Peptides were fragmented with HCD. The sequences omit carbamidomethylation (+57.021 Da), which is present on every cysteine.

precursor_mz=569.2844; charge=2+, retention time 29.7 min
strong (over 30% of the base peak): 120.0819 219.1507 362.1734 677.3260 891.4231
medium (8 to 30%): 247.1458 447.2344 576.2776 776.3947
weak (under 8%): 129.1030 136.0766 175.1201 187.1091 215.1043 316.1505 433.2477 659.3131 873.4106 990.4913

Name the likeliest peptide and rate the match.
FVDVTESNAR 99%

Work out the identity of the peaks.
120.08 is imm F, 175.12 is y(1)+, 187.11 is internal VD-CO, 215.10 is internal VD, 219.15 is a(2)+, 247.15 is b(2)+, 316.15 is internal DVT, 362.17 is b(3)+, 447.23 is y(4)+, 576.28 is y(5)+, 659.31 is y(6)-H2O+, 677.33 is y(6)+, 776.39 is y(7)+, 873.41 is y(8)-H2O+, 891.42 is y(8)+, 990.49 is y(9)+